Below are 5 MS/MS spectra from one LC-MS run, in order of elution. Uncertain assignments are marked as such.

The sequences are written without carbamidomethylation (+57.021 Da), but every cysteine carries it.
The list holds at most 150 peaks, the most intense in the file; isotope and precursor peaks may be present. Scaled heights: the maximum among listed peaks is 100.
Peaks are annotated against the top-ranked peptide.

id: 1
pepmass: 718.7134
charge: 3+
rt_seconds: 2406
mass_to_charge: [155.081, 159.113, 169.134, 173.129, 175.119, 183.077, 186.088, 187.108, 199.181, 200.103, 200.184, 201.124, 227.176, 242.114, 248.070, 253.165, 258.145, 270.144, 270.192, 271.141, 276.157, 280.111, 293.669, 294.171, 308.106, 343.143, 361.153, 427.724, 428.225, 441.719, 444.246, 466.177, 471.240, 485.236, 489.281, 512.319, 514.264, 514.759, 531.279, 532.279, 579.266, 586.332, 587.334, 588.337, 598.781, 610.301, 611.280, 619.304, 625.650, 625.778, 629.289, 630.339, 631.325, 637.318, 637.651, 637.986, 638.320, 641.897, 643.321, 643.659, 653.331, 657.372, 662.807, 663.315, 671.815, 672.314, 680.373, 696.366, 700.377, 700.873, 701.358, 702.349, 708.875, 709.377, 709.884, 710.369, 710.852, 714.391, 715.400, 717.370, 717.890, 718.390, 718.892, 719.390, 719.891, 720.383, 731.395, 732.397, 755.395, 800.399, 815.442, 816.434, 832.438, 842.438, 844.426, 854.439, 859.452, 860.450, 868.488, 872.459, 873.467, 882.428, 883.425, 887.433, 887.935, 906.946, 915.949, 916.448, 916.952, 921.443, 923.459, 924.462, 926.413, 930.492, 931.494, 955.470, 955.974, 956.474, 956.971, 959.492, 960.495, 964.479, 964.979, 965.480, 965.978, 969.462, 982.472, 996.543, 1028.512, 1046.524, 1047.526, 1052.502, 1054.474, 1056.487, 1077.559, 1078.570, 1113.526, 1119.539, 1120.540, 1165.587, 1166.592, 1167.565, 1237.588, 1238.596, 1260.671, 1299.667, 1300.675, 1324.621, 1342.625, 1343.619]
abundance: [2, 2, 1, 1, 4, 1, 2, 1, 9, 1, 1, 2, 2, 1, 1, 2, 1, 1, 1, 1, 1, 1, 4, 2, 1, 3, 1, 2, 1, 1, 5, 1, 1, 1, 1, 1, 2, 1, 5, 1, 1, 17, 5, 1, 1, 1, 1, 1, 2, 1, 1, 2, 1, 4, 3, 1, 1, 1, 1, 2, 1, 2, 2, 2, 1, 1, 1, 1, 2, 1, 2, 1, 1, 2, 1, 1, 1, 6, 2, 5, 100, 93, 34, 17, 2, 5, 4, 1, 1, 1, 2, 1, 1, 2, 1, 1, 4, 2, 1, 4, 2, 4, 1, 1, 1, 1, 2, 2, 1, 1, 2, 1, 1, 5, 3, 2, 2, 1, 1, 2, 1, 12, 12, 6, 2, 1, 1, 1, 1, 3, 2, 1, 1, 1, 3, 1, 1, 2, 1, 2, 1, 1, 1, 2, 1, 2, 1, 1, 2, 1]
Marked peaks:
m/z 175.119: y1
m/z 489.281: y5
m/z 586.332: y6
m/z 293.669: y6^2
m/z 657.372: y7
m/z 714.391: y8
m/z 815.442: y9
m/z 872.459: y10
m/z 959.492: y11
m/z 1046.524: y12
m/z 1299.667: y15
m/z 887.433: y20^2
m/z 915.949: y21^2
m/z 964.479: y22^2
m/z 643.321: y22^3
m/z 227.176: b2
m/z 427.724: y10-18^2
m/z 471.240: y11-18^2
m/z 1028.512: y12-18
m/z 514.759: y12-18^2
m/z 906.946: y21-18^2
m/z 955.470: y22-18^2
m/z 199.181: a2
m/z 1077.559: parent^2
m/z 242.114: int(PGS)
m/z 258.145: int(GSL)
m/z 514.264: int(PGSSGK)
m/z 200.184: a2 isotope
m/z 294.171: y6^2 isotope
m/z 428.225: y10-18^2 isotope
m/z 587.334: y6 isotope
m/z 588.337: y6 2nd isotope
m/z 643.659: y22^3 isotope
m/z 715.400: y8 isotope
m/z 873.467: y10 isotope
m/z 887.935: y20^2 isotope
m/z 916.448: y21^2 isotope
m/z 916.952: y21^2 2nd isotope
m/z 955.974: y22-18^2 isotope
m/z 956.474: y22-18^2 2nd isotope
m/z 956.971: y22-18^2 3rd isotope
m/z 960.495: y11 isotope
m/z 964.979: y22^2 isotope
m/z 965.480: y22^2 2nd isotope
m/z 965.978: y22^2 3rd isotope
m/z 1047.526: y12 isotope
m/z 1300.675: y15 isotope
Candidate: LIPGSSGKN(deam)GPVSSGTGAPGSLGR - 0.95
Formula: C90H152N28O33
Matched intensity: 26%
Protein: G protein-regulated inducer of neurite outgrowth 1 (GPRIN1, Q7Z2K8)
Position in protein: 321-344
Order not shown by the fragments: S5-N9, G10-V12, G20-G23

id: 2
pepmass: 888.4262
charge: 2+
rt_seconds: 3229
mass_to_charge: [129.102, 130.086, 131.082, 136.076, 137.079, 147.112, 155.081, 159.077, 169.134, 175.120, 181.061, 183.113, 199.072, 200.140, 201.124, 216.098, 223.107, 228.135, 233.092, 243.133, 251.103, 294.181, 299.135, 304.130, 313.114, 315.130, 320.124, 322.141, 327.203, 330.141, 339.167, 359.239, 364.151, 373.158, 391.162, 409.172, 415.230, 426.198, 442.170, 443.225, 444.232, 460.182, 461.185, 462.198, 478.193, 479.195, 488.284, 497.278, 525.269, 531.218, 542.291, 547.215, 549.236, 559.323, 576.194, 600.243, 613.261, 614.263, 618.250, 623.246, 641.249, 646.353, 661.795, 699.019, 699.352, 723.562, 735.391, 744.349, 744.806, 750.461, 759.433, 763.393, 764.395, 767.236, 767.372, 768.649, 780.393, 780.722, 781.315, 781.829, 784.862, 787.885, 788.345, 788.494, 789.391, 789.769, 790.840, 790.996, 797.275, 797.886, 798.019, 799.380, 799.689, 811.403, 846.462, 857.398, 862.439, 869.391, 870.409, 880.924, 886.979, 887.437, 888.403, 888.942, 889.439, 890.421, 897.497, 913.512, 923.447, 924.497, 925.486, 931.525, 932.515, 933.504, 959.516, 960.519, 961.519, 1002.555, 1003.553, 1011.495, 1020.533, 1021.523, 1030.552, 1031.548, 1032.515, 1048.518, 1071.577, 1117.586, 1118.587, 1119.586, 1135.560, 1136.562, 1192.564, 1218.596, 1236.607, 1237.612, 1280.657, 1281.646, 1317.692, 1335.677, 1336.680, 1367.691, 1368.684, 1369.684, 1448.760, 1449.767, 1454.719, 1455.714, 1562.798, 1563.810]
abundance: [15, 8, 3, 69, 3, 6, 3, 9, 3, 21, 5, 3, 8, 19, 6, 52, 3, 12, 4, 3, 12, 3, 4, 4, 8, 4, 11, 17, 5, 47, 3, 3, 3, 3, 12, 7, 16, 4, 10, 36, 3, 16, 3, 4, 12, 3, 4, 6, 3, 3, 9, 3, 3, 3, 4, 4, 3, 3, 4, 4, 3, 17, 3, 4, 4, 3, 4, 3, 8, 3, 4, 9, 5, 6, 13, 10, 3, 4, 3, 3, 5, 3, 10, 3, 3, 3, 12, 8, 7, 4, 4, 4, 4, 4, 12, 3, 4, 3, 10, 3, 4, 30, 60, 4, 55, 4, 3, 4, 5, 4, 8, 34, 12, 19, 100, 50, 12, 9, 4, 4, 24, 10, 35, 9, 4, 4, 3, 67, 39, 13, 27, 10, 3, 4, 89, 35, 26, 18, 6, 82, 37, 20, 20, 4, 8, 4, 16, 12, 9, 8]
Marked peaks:
m/z 175.120: y1
m/z 763.393: y7
m/z 959.516: y9
m/z 1030.552: y10
m/z 1117.586: y11
m/z 1280.657: y12
m/z 1367.691: y13
m/z 1454.719: y14
m/z 159.077: b2
m/z 322.141: b3
m/z 409.172: b4
m/z 304.130: b3-18
m/z 391.162: b4-18
m/z 478.193: b5-18
m/z 641.249: b6-18
m/z 131.082: a2
m/z 136.076: Imm-Y
m/z 137.079: Imm-Y isotope
m/z 479.195: b5-18 isotope
m/z 764.395: y7 isotope
m/z 960.519: y9 isotope
m/z 961.519: y9 2nd isotope
m/z 1031.548: y10 isotope
m/z 1118.587: y11 isotope
m/z 1119.586: y11 2nd isotope
m/z 1368.684: y13 isotope
m/z 1369.684: y13 2nd isotope
m/z 1455.714: y14 isotope
Candidate: SAYSSYSAPVSSS(fo)LSVR - 0.20; else SAYSSYSAPVSSSLS(fo)VR - 0.20; else SAYSSYSAPVS(fo)SSLSVR - 0.20; else SAYSSYSAPVSS(fo)SLSVR - 0.20

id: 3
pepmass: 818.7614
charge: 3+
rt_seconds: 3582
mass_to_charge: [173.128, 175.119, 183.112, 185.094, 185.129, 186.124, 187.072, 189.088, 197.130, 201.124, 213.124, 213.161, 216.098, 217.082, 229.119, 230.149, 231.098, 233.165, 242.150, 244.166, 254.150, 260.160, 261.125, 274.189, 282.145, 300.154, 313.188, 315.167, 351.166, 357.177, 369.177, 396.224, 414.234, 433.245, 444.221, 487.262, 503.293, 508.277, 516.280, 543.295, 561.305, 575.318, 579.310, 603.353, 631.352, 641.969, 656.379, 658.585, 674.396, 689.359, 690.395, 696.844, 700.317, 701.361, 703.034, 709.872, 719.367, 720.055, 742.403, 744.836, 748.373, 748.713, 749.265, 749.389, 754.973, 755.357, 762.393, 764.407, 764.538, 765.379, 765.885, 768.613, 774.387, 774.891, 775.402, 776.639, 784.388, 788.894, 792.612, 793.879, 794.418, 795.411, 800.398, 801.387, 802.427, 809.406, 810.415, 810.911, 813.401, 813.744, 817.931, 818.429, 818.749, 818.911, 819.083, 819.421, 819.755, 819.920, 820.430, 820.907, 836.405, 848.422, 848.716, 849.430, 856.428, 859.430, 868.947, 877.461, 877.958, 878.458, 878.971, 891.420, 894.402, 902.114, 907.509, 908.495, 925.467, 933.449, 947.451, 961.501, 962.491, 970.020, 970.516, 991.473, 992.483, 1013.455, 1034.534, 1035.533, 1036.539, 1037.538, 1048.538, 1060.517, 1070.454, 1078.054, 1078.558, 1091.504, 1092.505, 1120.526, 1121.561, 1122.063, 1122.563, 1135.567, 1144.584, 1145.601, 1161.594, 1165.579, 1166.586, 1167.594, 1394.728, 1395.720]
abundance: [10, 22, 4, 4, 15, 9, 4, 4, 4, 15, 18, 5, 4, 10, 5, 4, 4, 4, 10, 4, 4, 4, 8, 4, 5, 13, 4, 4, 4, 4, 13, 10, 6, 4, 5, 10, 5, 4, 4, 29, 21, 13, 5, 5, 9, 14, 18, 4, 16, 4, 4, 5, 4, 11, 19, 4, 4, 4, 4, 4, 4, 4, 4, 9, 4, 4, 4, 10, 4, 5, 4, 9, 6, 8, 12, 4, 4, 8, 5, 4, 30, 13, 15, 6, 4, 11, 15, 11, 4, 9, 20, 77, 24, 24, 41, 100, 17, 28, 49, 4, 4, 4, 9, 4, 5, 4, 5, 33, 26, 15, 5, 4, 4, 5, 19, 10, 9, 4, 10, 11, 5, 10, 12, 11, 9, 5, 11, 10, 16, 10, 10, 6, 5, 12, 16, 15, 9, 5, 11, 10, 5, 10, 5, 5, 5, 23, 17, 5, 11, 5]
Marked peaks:
m/z 175.119: y1
m/z 503.293: y4
m/z 631.352: y5
m/z 794.418: y6
m/z 907.509: y7
m/z 1036.539: y8
m/z 1165.579: y9
m/z 1394.728: y11
m/z 877.461: y14^2
m/z 970.020: y16^2
m/z 1034.534: y17^2
m/z 1078.054: y18^2
m/z 1121.561: y19^2
m/z 213.124: b2
m/z 300.154: b3
m/z 1060.517: b10
m/z 1161.594: b11
m/z 709.872: b13^2
m/z 774.387: b14^2
m/z 186.124: y3-18^2
m/z 689.359: y11-17^2
m/z 868.947: y14-17^2
m/z 961.501: y16-17^2
m/z 282.145: b3-18
m/z 369.177: b4-18
m/z 701.361: b13-17^2
m/z 765.379: b14-18^2
m/z 185.129: a2
m/z 315.167: int(EGK)
m/z 765.885: b14-18^2 isotope
m/z 774.891: b14^2 isotope
m/z 877.958: y14^2 isotope
m/z 878.458: y14^2 2nd isotope
m/z 970.516: y16^2 isotope
m/z 1037.538: y8 isotope
m/z 1078.558: y18^2 isotope
m/z 1122.063: y19^2 isotope
m/z 1122.563: y19^2 2nd isotope
m/z 1166.586: y9 isotope
m/z 1167.594: y9 2nd isotope
m/z 1395.720: y11 isotope
Candidate: (fo)-ALSSEGKPYVTKEELYQNLTR - 0.45; else ALS(fo)SEGKPYVTKEELYQNLTR - 0.40; else another sequence or form - 0.15

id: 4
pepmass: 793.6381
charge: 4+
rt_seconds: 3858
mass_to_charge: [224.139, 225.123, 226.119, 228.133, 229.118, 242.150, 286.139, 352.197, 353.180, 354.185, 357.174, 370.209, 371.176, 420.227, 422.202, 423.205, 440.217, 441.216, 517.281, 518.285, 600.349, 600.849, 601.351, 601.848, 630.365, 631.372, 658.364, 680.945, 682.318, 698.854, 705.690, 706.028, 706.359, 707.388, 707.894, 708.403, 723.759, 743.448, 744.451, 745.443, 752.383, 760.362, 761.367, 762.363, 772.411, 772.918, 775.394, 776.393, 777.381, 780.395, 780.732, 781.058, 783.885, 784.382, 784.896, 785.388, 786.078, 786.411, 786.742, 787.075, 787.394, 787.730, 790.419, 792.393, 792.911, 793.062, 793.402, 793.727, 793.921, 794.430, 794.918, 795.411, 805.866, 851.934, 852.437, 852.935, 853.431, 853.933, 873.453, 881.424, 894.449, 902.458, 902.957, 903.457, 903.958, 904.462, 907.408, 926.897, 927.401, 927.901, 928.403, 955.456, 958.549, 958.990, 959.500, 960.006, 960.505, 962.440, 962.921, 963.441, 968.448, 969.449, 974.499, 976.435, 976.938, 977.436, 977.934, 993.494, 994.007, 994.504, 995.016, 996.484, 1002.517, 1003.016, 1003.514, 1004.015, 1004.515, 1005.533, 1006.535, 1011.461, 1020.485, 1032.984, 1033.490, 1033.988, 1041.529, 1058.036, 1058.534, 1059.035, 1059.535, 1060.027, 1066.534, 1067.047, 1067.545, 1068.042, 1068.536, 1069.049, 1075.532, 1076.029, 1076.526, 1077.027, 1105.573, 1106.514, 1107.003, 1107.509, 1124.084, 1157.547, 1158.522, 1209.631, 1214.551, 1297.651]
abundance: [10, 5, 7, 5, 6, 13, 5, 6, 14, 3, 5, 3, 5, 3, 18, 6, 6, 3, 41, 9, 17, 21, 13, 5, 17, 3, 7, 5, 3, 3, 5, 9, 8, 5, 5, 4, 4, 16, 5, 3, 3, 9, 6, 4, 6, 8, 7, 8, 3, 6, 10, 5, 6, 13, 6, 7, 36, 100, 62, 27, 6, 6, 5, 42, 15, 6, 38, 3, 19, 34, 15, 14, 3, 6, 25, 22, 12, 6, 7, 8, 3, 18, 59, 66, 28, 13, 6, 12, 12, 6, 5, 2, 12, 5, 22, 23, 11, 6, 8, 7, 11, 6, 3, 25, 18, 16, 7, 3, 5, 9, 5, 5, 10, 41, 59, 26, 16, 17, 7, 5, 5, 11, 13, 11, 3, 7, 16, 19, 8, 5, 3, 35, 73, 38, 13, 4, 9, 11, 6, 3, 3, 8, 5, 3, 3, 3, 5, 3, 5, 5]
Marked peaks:
m/z 420.227: y3
m/z 517.281: y4
m/z 630.365: y5
m/z 743.448: y6
m/z 958.549: y8
m/z 1105.573: y9
m/z 996.484: y16^2
m/z 1075.532: y18^2
m/z 907.408: b7
m/z 1020.485: b8
m/z 926.897: b15^2
m/z 976.435: b16^2
m/z 1032.984: b17^2
m/z 1106.514: b18^2
m/z 707.388: y12-18^2
m/z 772.411: y13-17^2
m/z 1066.534: y18-18^2
m/z 518.285: y4 isotope
m/z 631.372: y5 isotope
m/z 707.894: y12-18^2 isotope
m/z 744.451: y6 isotope
m/z 772.918: y13-17^2 isotope
m/z 927.401: b15^2 isotope
m/z 927.901: b15^2 2nd isotope
m/z 928.403: b15^2 3rd isotope
m/z 976.938: b16^2 isotope
m/z 977.436: b16^2 2nd isotope
m/z 977.934: b16^2 3rd isotope
m/z 1033.490: b17^2 isotope
m/z 1033.988: b17^2 2nd isotope
m/z 1076.029: y18^2 isotope
m/z 1076.526: y18^2 2nd isotope
m/z 1077.027: y18^2 3rd isotope
Candidate: VKEFCENLSADCRENVIM(ox)SQILPCIK with an M+2 precursor - 0.90
Formula: C133H221N37O44S4
Matched intensity: 17%
Protein: Serine/threonine-protein phosphatase 2A 65 kDa regulatory subunit A alpha isoform (PPP2R1A, P30153)
Position in protein: 306-331
Order not shown by the fragments: V1-N7, S9-A10, D11-N15, S19-Q20, C24-K26

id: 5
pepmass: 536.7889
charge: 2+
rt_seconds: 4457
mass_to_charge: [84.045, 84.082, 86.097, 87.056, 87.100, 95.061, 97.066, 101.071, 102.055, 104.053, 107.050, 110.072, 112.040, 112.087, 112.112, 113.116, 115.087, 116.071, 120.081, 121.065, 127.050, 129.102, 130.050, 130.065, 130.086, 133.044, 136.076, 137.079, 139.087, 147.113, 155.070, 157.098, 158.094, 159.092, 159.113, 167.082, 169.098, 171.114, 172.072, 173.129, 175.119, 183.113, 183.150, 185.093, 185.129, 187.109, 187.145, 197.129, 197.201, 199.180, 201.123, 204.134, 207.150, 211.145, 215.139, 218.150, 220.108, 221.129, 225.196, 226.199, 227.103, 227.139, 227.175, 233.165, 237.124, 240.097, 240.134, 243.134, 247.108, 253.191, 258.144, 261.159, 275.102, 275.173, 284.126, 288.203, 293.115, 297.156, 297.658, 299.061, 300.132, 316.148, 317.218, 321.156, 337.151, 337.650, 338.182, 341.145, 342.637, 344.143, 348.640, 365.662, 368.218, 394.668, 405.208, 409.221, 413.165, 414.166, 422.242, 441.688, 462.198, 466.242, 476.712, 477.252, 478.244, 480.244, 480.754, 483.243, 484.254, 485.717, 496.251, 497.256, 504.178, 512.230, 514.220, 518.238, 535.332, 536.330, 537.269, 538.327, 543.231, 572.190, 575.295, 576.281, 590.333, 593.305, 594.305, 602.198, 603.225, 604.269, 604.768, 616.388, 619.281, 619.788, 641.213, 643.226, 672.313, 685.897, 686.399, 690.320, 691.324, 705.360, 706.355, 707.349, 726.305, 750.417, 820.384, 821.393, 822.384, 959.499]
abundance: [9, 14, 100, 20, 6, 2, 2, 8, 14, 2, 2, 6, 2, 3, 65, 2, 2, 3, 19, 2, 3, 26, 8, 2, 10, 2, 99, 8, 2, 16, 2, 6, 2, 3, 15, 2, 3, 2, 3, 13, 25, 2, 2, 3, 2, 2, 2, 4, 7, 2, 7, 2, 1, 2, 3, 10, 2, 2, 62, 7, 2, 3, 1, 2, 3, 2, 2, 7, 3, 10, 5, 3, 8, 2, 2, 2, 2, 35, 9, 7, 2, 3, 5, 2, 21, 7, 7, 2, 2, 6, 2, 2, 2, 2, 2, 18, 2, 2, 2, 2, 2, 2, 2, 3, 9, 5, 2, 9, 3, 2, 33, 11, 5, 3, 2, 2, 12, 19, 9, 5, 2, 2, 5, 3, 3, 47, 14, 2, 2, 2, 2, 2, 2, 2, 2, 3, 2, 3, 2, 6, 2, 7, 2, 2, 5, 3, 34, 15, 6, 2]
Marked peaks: none made
Candidate: no peptide assigned

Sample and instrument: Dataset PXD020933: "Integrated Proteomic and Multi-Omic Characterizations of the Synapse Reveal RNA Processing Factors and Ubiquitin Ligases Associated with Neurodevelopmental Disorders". Species in the dataset: Homo sapiens and Mus musculus. Experimental condition: strain: hiPSC-derived induced neurons; material: induced neurons; time: 3 weeks; extract: postsynaptic density fraction. Protease: trypsin. Measured on Q Exactive (HCD).